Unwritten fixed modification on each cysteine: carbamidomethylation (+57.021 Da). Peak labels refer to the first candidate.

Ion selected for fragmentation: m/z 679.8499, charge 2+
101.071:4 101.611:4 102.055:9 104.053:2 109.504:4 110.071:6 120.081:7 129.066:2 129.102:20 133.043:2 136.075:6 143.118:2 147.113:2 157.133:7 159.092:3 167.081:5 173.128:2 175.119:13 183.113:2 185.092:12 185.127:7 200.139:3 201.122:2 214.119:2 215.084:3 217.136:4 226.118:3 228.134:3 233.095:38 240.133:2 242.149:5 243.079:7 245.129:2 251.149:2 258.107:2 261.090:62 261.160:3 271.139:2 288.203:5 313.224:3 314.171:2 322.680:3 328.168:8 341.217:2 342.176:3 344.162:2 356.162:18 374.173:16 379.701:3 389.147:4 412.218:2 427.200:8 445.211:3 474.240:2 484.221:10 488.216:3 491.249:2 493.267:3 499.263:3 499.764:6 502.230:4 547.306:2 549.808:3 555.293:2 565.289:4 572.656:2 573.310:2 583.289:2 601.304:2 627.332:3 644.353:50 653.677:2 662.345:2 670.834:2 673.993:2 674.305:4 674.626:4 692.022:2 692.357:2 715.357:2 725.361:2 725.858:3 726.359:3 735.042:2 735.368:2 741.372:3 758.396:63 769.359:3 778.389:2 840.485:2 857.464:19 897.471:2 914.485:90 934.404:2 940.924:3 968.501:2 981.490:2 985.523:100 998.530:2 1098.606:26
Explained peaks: 101.071 -> int. AG-CO, 102.055 -> a1+, 104.053 -> immonium M, 129.066 -> int. AG, 133.043 -> immonium C(cam), 157.133 -> int. IA-CO, 175.119 -> y1+, 185.127 -> int. IA, 214.119 -> int. VN, 217.136 -> int. MI-CO, 228.134 -> int. AGV, 233.095 -> a2+, 242.149 -> int. IAG, 243.079 -> b2-H2O+, 245.129 -> int. MI, 261.090 -> b2+, 271.139 -> int. GVN, 288.203 -> y2+, 341.217 -> int. IAGV, 342.176 -> int. AGVN, 356.162 -> b3-H2O+, 374.173 -> b3+, 379.701 -> y6++, 427.200 -> b4-H2O+, 445.211 -> b4+, 474.240 -> a5+, 484.221 -> b5-H2O+, 493.267 -> y9++, 502.230 -> b5+, 547.306 -> y4+, 549.808 -> y10++, 583.289 -> b6-H2O+, 601.304 -> b6+, 627.332 -> y5-NH3+, 644.353 -> y5+, 741.372 -> y6-NH3+, 758.396 -> y6+, 857.464 -> y7+, 914.485 -> y8+, 968.501 -> y9-NH3+, 985.523 -> y9+, 1098.606 -> y10+
Peptide call: EMIAGVNPCVIR, 99%
Monoisotopic mass: 1357.6846 Da; Matched intensity: 76%; Order taken from the database: E1-M2, C9-V10

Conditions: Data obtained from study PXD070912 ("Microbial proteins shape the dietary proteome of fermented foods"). Sample details: material: tempeh; extract: SDS lysate, S-Trap tryptic peptides. Proteolysis: trypsin. The spectra come from Orbitrap Exploris 480, and fragmentation was by HCD.